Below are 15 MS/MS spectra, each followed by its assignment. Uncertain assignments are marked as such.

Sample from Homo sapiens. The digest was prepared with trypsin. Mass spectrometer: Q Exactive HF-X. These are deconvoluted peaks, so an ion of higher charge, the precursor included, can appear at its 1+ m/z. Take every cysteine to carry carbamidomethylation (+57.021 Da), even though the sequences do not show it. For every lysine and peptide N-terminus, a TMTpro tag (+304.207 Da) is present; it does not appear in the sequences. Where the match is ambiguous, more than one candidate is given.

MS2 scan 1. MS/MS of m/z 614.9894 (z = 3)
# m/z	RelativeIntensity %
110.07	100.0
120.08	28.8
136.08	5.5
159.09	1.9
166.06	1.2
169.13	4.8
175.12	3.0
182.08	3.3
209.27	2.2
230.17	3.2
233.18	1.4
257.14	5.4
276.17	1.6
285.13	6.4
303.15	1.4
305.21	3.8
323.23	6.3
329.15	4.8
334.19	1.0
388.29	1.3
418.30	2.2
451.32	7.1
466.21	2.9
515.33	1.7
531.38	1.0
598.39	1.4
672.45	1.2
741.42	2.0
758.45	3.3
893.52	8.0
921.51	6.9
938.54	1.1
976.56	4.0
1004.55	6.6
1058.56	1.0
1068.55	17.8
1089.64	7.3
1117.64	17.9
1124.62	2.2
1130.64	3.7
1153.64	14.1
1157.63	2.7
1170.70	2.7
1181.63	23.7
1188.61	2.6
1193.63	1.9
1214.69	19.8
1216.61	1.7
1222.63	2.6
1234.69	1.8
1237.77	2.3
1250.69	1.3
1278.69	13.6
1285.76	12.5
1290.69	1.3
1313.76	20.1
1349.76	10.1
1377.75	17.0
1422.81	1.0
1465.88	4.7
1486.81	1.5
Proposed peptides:
1) ARPEYM[Oxidation]LPVHFY (prob. 99%)
Modified residues: oxidation on M6 | Precursor mass error: +0.2 ppm
Assignments: Imm-H 110.07; Imm-F 120.08; Imm-Y 136.08; y1 182.08; HF-CO internal 257.14; HF internal 285.13; intact tag 305.21; y2 329.15; PVH internal 334.19; y3 466.21; b2-NH3 515.33; b4-NH3 741.42; b4 758.45; a5 893.52; b5 921.51; b6-CH4SO 1004.55; b6 1068.55; b7-CH4SO 1117.64; a7 1153.64; b7 1181.63; b8-CH4SO 1214.69; a8 1250.69; b8 1278.69; b9-CH4SO 1313.76; a9 1349.76; b9 1377.75

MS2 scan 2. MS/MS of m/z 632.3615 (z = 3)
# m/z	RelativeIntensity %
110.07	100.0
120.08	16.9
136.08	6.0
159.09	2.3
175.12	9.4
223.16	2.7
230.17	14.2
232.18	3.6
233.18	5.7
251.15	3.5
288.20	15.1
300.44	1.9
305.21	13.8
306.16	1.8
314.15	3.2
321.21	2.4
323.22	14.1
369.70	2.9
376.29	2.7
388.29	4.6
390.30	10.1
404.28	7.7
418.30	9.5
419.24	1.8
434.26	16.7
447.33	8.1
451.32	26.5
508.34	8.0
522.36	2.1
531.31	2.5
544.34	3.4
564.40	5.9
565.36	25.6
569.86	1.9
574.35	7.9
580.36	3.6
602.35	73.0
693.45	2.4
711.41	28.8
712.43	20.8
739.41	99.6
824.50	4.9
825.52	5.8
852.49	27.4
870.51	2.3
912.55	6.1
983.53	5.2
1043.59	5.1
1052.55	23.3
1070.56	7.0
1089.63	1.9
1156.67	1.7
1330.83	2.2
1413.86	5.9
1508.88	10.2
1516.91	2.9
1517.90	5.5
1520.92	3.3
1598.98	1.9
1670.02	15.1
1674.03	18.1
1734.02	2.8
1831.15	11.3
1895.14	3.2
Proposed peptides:
1) EPAHLMSLFGGK (prob. 99%)
Modified residues: only the fixed ones | Precursor mass error: -0.3 ppm
Assignments: Imm-H 110.07; Imm-F 120.08; HL-CO internal 223.16; HL internal 251.15; intact tag 305.21; PAH internal 306.16; PAHL internal 419.24; b1 434.26; y1 451.32; y2 508.34; b2 531.31; y3 565.36; a3 574.35; b3 602.35; a4 711.41; y4 712.43; b4 739.41; a5 824.50; y5 825.52; b5 852.49; y6 912.55; b6 983.53; y7 1043.59; b7-H2O 1052.55; b7 1070.56; y8 1156.67

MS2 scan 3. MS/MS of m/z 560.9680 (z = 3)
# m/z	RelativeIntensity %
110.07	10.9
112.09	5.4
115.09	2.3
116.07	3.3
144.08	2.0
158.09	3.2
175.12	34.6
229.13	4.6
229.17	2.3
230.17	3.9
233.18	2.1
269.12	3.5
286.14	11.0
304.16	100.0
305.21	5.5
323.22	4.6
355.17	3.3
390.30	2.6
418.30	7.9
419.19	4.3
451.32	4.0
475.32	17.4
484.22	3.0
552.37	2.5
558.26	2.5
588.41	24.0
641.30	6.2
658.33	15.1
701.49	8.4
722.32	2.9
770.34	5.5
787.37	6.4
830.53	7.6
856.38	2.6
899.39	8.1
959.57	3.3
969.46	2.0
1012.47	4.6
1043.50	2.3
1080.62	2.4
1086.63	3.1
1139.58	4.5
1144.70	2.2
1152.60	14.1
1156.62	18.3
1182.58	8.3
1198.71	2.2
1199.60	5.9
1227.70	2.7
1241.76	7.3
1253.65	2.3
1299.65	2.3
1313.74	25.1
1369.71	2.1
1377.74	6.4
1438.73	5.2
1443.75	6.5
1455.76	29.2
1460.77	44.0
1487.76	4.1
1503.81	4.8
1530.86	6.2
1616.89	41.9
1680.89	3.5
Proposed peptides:
1) LGLLEEM[Oxidation]RDER (prob. 99%)
Modified residues: oxidation on M7 | Precursor mass error: -0.9 ppm
Assignments: Imm-R-NH3 112.09; y1-NH3 158.09; y1 175.12; y2 304.16; intact tag 305.21; a1 390.30; b1 418.30; y3 419.19; b2 475.32; y4-NH3 558.26; b3 588.41; y5-CH4SO 658.33; b4 701.49; y5 722.32; y6-CH4SO 787.37; b5 830.53; b6 959.57; b8-CH4SO 1198.71; y10-CH4SO 1199.60; b9-CH4SO 1313.74; b9 1377.74; prec 1680.89

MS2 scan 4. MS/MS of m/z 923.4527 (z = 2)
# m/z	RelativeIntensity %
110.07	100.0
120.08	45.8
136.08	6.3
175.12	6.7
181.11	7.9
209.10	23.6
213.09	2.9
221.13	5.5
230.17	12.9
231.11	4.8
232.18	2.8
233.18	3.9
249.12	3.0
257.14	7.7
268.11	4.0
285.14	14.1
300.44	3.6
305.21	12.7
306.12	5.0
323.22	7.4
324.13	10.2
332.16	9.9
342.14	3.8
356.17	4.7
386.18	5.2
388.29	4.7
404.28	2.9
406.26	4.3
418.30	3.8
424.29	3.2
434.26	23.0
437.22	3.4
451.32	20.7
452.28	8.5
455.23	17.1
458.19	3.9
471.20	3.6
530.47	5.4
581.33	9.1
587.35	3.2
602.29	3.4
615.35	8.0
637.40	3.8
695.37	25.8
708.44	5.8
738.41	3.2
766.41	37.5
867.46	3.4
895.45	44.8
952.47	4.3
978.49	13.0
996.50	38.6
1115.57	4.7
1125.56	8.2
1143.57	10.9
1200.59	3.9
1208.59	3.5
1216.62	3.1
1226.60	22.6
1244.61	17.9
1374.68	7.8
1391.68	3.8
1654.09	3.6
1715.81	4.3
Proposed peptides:
1) EFNAETFTFHADI (prob. 99%)
Modified residues: only the fixed ones | Precursor mass error: +0.2 ppm
Assignments: Imm-H 110.07; Imm-F 120.08; HA-CO internal 181.11; HA internal 209.10; TF-CO internal 221.13; TF-H2O internal 231.11; TF internal 249.12; FH-CO internal 257.14; FH internal 285.14; intact tag 305.21; HAD internal 324.13; FHA internal 356.17; TFH internal 386.18; a1 406.26; b1 434.26; y4-H2O 437.22; y4 455.23; FHAD internal 471.20; b2 581.33; y5 602.29; b3 695.37; a4 738.41; b4 766.41; a5 867.46; b5 895.45; b6-H2O 978.49; b6 996.50; a7 1115.57; b7-H2O 1125.56; b7 1143.57; a8 1216.62; b8-H2O 1226.60; b8 1244.61; b9 1391.68

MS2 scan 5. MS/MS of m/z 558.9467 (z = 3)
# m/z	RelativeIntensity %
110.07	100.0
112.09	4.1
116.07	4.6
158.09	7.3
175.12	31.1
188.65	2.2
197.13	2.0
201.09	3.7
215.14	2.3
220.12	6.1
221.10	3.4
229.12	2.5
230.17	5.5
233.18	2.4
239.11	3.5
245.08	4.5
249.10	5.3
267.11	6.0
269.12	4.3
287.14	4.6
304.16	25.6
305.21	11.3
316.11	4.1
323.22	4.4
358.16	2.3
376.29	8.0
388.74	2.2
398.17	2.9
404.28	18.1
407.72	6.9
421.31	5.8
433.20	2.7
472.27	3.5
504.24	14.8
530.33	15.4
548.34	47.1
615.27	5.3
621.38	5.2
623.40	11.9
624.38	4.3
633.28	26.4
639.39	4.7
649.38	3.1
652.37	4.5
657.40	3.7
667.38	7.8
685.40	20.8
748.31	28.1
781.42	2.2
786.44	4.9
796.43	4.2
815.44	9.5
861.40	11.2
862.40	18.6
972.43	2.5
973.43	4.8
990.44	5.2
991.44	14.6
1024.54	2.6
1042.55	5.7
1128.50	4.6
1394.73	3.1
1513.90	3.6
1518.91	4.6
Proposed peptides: no reliable match

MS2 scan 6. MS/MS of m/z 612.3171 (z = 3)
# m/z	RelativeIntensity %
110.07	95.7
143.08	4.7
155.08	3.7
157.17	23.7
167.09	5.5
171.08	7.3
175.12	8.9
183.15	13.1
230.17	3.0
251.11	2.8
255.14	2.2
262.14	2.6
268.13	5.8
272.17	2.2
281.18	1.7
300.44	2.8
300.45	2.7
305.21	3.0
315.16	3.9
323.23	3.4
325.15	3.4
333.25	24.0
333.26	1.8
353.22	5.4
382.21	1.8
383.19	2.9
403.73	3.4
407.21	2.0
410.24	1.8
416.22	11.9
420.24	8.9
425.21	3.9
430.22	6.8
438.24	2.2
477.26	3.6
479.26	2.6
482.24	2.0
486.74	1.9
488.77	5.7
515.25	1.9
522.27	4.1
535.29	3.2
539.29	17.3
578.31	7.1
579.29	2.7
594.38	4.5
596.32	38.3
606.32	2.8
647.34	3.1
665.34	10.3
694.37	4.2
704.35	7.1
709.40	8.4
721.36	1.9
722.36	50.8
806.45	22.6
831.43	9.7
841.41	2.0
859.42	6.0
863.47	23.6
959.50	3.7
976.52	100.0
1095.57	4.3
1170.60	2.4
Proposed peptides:
1) DGTSGHP[Oxidation]GPIGPP[Oxidation]GPR (prob. 75%)
Assignments: Imm-H 110.07; P[Oxidation]G-CO internal 143.08; GP internal 155.08; P[Oxidation]G internal 171.08; y1 175.12; HP[Oxidation] internal 251.11; y2-NH3 255.14; P[Oxidation]GP internal 268.13; y2 272.17; intact tag 305.21; GPP[Oxidation]G internal 325.15; y8++ 403.73; b1 420.24; y4-NH3 425.21; b6++ 430.22; P[Oxidation]GPIG internal 438.24; b2 477.26; b7++ 486.74; y10++ 488.77; b8++ 515.25; y5-NH3 522.27; P[Oxidation]GPIGP internal 535.29; y5 539.29; b3 578.31; y6-NH3 579.29; y6 596.32; b4-H2O 647.34; b4 665.34; a5 694.37; b5-H2O 704.35; y7 709.40; b5 722.36; y8 806.45; a6 831.43; b6-H2O 841.41; b6 859.42; y9 863.47; y10-NH3 959.50; y10 976.52; y12 1170.60

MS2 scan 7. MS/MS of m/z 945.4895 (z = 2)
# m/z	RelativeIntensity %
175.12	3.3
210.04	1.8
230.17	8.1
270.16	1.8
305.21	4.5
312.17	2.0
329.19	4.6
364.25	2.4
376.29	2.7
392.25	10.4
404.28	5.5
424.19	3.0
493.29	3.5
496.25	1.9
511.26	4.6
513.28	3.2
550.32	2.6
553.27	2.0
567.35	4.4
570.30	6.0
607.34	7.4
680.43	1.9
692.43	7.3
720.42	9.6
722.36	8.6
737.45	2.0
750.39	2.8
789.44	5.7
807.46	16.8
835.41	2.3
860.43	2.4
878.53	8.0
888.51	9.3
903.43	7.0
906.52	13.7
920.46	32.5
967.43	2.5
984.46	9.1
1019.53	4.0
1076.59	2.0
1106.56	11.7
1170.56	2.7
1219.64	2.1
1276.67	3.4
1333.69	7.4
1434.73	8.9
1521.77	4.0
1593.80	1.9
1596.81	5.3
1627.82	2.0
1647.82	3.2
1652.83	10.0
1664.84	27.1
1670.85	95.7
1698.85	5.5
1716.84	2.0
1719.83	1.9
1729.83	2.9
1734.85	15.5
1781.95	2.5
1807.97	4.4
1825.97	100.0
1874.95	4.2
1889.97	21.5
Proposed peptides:
1) STGGISVP[Oxidation]GPM[Oxidation]GPSGPR (prob. 55%)
2) STGGISVP[Oxidation]GP[Oxidation]MGPSGPR (prob. 15%)
Assignments (best match): y1 175.12; intact tag 305.21; y3-NH3 312.17; y3 329.19; a1 364.25; b1 392.25; b2 493.29; y5-NH3 496.25; y5 513.28; b3 550.32; y6-NH3 553.27; y6 570.30; b4 607.34; a5 692.43; b5 720.42; y8-CH4SO 750.39; b6-H2O 789.44; b6 807.46; a7 878.53; b7-H2O 888.51; b7 906.52; y10-CH4SO 920.46; y10-NH3 967.43; y10 984.46; y11-CH4SO 1019.53; b9 1076.59; y12-CH4SO 1106.56; y12 1170.56; y13-CH4SO 1219.64; y14-CH4SO 1276.67; y15-CH4SO 1333.69; y16-CH4SO 1434.73; prec 1889.97

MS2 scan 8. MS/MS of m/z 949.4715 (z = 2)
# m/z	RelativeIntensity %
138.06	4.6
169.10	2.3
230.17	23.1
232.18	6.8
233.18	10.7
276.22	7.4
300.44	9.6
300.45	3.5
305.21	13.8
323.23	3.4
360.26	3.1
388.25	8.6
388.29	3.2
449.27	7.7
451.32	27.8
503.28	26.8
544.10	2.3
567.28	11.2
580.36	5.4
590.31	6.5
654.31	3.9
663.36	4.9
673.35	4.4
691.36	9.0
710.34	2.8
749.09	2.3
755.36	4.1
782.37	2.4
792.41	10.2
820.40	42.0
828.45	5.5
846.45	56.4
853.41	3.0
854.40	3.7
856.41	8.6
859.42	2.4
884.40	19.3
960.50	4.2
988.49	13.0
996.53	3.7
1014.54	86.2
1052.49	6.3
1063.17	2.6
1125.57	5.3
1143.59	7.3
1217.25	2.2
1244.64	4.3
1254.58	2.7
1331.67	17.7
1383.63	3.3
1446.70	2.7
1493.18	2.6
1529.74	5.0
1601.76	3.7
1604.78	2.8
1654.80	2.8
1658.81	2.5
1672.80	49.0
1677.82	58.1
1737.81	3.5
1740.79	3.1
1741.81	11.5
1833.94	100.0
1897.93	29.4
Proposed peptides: unassigned

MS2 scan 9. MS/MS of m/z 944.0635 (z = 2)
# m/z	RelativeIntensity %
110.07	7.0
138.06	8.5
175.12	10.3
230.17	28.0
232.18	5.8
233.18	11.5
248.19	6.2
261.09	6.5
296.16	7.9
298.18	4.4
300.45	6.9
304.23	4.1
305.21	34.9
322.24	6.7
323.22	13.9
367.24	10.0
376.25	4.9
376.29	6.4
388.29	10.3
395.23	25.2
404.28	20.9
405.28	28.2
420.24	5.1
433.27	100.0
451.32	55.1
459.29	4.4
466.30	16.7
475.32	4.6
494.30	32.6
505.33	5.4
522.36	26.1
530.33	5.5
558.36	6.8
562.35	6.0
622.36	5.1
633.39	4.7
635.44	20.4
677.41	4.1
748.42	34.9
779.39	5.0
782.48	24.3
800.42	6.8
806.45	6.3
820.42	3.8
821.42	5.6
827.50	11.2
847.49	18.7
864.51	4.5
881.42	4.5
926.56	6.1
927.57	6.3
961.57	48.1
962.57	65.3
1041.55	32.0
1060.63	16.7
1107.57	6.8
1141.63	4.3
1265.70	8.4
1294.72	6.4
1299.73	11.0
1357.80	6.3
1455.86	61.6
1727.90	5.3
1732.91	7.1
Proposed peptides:
1) QPPTVVPGGDLAK (prob. 99%)
Modified residues: only the fixed ones | Precursor mass error: +0.1 ppm
Assignments: PPT internal 296.16; PTV internal 298.18; intact tag 305.21; PPTV internal 395.23; a1 405.28; b1 433.27; y1 451.32; PPTVV internal 494.30; y2-NH3 505.33; y2 522.36; b2 530.33; y10-NH3++ 622.36; y3 635.44; b5 827.50; y6-NH3 847.49; y6 864.51; b6 926.56; b6 isotope 927.57; y7 961.57; y8 1060.63; y11 1357.80

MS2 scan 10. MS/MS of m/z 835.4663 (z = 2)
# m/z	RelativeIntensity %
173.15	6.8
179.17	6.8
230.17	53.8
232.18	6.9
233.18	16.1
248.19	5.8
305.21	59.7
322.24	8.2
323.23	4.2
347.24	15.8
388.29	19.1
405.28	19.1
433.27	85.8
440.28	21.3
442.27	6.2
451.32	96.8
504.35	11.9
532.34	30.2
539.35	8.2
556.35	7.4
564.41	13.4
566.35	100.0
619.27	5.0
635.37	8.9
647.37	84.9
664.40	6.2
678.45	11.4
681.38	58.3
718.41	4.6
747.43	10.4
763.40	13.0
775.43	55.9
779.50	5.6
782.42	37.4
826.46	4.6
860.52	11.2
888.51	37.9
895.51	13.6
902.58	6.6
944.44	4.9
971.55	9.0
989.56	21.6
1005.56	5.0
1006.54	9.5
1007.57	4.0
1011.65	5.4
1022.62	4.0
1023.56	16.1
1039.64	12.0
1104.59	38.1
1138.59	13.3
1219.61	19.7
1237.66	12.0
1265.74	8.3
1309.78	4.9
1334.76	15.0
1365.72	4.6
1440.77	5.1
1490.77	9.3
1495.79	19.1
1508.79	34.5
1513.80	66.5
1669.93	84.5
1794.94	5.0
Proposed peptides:
1) QVDQLTN[Deamidated]DK (prob. 99%)
Modified residues: deamidation on N7 | Precursor mass error: +0.1 ppm
Assignments: intact tag 305.21; a1 405.28; b1 433.27; y1 451.32; a2 504.35; b2 532.34; y2 566.35; b3 647.37; y3 681.38; a4 747.43; b4 775.43; y4 782.42; prec-H2O++ 826.46; a5 860.52; b5 888.51; y5 895.51; b6-H2O 971.55; b6 989.56; y6-H2O 1005.56; y6-NH3 1006.54; y6 1023.56; b7 1104.59; y7 1138.59; b8 1219.61; y8 1237.66; prec 1669.93

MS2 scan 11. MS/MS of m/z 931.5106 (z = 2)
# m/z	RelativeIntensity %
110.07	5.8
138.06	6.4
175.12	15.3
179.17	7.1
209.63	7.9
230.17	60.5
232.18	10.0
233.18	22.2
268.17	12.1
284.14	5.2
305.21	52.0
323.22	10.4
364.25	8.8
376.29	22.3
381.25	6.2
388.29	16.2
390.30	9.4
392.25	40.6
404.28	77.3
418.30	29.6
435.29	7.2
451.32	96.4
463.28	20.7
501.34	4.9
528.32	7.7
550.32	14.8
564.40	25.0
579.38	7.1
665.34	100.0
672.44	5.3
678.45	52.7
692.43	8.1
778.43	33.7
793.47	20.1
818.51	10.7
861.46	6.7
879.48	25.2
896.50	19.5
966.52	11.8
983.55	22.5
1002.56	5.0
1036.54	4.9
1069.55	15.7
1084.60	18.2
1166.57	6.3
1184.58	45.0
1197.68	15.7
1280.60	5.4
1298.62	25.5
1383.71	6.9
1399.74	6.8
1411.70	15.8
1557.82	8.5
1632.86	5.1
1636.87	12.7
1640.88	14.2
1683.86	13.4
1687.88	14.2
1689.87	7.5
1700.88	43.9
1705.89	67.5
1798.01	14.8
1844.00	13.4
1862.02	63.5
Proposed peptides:
1) SASDLTW[Trp->Kynurenin]DNLK (prob. 90%)
Modified residues: oxidation to kynurenine on W7 | Precursor mass error: -0.6 ppm
Assignments: intact tag 305.21; a1 364.25; b1 392.25; a2 435.29; y1 451.32; b2 463.28; b3 550.32; y2 564.40; b4 665.34; y3 678.45; b5 778.43; y4 793.47; b6-H2O 861.46; b6 879.48; y5-NH3 966.52; y5 983.55; b7 1069.55; y6 1084.60; b8-H2O 1166.57; b8 1184.58; y7 1197.68; b9-H2O 1280.60; b9 1298.62; a10 1383.71; y9 1399.74; b10 1411.70; prec 1862.02

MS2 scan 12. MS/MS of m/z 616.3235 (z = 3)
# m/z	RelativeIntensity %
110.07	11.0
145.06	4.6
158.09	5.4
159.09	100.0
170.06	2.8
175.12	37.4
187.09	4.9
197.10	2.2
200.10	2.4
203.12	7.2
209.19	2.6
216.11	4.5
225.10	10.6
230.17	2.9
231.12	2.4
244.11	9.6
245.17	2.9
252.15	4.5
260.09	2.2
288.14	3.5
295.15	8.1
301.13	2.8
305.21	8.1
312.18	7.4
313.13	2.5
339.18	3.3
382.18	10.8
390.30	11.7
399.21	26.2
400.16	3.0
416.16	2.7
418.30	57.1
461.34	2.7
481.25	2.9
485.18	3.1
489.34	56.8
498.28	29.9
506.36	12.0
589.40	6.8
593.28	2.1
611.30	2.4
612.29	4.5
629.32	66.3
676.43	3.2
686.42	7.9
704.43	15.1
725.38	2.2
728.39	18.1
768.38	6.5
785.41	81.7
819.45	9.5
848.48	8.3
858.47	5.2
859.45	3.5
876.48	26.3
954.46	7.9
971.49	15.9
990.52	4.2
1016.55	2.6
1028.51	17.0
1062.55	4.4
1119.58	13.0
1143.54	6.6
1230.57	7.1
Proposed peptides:
1) LAQSN[Deamidated]GWGVMVSHR (prob. 99%)
Modified residues: deamidation on N5 | Precursor mass error: +0.3 ppm
Assignments: Imm-H 110.07; y1-NH3 158.09; Imm-W 159.09; y1 175.12; SH-CO internal 197.10; AQ internal 200.10; VM-CO internal 203.12; GW-CO internal 216.11; SH internal 225.10; VM internal 231.12; GW internal 244.11; SN[Deamidated]G internal 260.09; GVM internal 288.14; y2-NH3 295.15; GWG internal 301.13; intact tag 305.21; y2 312.18; y3-NH3 382.18; a1 390.30; y3 399.21; N[Deamidated]GWG internal 416.16; b1 418.30; a2 461.34; y4-NH3 481.25; b2 489.34; y4 498.28; a3 589.40; y5-H2O 611.30; y5-NH3 612.29; y5 629.32; a4 676.43; b4-H2O 686.42; b4 704.43; y6 728.39; y7-NH3 768.38; y7 785.41; b5 819.45; a6 848.48; b6-H2O 858.47; b6-NH3 859.45; b6 876.48; y8-NH3 954.46; y8 971.49; y9 1028.51; b7 1062.55; b8 1119.58; y10 1143.54; y11 1230.57

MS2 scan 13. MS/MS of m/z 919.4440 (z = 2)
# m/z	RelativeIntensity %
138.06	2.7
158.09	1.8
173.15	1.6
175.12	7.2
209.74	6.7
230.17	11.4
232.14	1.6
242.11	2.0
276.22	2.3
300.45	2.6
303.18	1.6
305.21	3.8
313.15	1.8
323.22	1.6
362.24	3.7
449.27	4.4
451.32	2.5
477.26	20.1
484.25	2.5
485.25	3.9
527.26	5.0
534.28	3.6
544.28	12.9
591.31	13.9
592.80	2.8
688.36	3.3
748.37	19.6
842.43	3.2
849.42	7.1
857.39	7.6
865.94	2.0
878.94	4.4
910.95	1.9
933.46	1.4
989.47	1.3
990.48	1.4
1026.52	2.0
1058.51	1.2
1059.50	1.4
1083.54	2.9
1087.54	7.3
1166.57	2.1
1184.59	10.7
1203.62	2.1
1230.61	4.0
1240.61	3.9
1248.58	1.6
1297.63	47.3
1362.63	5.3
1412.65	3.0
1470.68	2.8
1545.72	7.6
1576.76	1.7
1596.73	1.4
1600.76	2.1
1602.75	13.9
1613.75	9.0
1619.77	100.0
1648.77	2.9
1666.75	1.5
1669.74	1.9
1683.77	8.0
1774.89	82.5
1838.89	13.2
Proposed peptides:
1) GDGGPPGM[Oxidation]TGFP[Oxidation]GAAGR (prob. 60%)
2) GDGGPP[Oxidation]GMTGFP[Oxidation]GAAGR (prob. 10%)
Assignments (best match): y1-NH3 158.09; y1 175.12; y2 232.14; P[Oxidation]GA internal 242.11; y3 303.18; intact tag 305.21; P[Oxidation]GAA internal 313.15; b1 362.24; a2 449.27; b2 477.26; y6-NH3 527.26; b3 534.28; y6 544.28; b4 591.31; b5 688.36; y8 748.37; b7 842.43; y9 849.42; b8 989.47; b8 isotope 990.48; b9-CH4SO 1026.52; b10-CH4SO 1083.54; b11-CH4SO 1230.61; y14-CH4SO 1240.61; y15-CH4SO 1297.63; y16-CH4SO 1412.65

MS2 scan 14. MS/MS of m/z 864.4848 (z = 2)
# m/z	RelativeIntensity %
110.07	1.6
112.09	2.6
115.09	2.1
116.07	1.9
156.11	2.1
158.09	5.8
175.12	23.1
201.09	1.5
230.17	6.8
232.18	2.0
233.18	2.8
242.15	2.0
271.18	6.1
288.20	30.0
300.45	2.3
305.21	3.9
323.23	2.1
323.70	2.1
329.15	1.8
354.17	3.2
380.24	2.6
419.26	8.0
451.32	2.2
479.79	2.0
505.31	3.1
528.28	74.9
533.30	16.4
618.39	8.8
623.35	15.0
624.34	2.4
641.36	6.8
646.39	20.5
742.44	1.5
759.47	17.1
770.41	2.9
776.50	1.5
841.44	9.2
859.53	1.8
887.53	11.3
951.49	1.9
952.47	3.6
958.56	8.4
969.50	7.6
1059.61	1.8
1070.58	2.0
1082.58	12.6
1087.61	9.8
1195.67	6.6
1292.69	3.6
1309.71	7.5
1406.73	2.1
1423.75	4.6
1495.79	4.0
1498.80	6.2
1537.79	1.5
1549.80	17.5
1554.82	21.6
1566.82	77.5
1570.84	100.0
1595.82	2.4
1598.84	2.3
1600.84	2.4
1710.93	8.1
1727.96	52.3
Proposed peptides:
1) NNLLQAELE[Dehydrated]ELR (prob. 45%)
2) NNLLQAELEE[Dehydrated]LR (prob. 45%)
Assignments (best match): Imm-R-NH3 112.09; y1-NH3 158.09; y1 175.12; AE internal 201.09; LQ internal 242.15; y2-NH3 271.18; y2 288.20; intact tag 305.21; QAE internal 329.15; ELE[Dehydrated] internal 354.17; b1 419.26; a2 505.31; y4 528.28; b2 533.30; a3 618.39; y5-H2O 623.35; y5-NH3 624.34; y5 641.36; b3 646.39; b4-NH3 742.44; b4 759.47; y6 770.41; y7 841.44; a5 859.53; b5 887.53; y8-H2O 951.49; y8-NH3 952.47; b6 958.56; y8 969.50; a7 1059.61; b7-NH3 1070.58; y9 1082.58; b7 1087.61; y10 1195.67; y11-NH3 1292.69; y11 1309.71; b10-NH3 1423.75; prec 1727.96

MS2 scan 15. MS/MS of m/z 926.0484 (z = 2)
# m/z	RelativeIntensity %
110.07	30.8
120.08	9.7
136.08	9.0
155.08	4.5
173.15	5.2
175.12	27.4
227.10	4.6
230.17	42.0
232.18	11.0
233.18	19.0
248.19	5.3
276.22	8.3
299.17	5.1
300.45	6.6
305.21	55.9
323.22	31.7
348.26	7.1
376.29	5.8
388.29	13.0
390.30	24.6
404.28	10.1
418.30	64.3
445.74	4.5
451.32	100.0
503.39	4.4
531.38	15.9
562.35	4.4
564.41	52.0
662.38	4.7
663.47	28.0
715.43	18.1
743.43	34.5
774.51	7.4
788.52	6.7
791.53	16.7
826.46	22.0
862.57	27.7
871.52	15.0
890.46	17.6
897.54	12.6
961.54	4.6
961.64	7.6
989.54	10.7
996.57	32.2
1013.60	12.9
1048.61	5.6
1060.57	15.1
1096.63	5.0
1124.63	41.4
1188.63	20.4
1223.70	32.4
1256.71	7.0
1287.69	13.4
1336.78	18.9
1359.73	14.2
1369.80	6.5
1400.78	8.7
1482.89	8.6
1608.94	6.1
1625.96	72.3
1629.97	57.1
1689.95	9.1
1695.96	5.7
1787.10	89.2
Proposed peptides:
1) LID[Dehydrated]DM[Oxidation]VAQVLK (prob. 85%)
2) LIDD[Dehydrated]M[Oxidation]VAQVLK (prob. 5%)
Modified residues: dehydration on D3 and oxidation on M5 | Precursor mass error: -0.5 ppm
Assignments (best match): VAQ internal 299.17; intact tag 305.21; a1 390.30; b1 418.30; y1 451.32; a2 503.39; b2 531.38; y2 564.41; y3 663.47; a4 715.43; b4 743.43; y4-NH3 774.51; y4 791.53; b5-CH4SO 826.46; y5 862.57; b5 890.46; a6 961.54; y6 961.64; b6 989.54; b7-CH4SO 996.57; b7 1060.57; b8-CH4SO 1124.63; b8 1188.63; y8 1223.70; y9-CH4SO 1256.71; b9 1287.69; b10-CH4SO 1336.78; y10-CH4SO 1369.80; b10 1400.78